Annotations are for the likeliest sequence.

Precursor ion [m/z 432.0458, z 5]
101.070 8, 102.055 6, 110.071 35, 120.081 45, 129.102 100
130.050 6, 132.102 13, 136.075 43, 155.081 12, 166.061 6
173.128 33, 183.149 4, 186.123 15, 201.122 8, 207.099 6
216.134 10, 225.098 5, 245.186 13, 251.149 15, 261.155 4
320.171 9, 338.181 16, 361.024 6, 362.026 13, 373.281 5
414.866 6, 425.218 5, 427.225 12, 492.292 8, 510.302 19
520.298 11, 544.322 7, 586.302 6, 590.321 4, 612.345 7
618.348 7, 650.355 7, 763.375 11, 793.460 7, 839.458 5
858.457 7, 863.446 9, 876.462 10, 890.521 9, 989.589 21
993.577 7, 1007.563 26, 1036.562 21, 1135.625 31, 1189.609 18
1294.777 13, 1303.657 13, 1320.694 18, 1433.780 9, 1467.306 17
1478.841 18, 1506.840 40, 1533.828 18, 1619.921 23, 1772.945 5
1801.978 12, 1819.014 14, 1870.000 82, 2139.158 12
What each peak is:
* 101.070 = imm. Q
* 110.071 = imm. H
* 132.102 = y1
* 136.075 = imm. Y
* 173.128 = a2
* 201.122 = b2
* 245.186 = y2
* 320.171 = b3-H2O
* 338.181 = b3
* 373.281 = y3
* 425.218 = b4
* 1007.563 = y8
* 1135.625 = y9
* 1303.657 = y12-NH3
* 1320.694 = y12
* 1433.780 = y13
* 1533.828 = b15
* 1801.978 = y17-NH3
* 1819.014 = y17
Proposed peptides:
1. SLHSIGKIGGAQNRNYSKLL 99%
Molecular formula: C94H158N30O28 | Share of listed intensity explained: 33% | Bond coverage: 11 of 19 | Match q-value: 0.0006 | Source protein: Macrophage migration inhibitory factor (Mif, P34884) | Species: Mus musculus | Observed mass: 2155.193 Da | Residues whose order the peaks leave open: S1-L2, I5-K7, G9-A11, N13-N15, Y16-S17

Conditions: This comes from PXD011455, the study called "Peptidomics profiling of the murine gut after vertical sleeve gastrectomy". Organism(s): Mus musculus. Experimental condition: extract: 80% acetonitrile supernatant, HLB solid phase extraction, reduced and alkylated peptides. The experiment did not involve protease digestion of the sample. Measured on Q Exactive.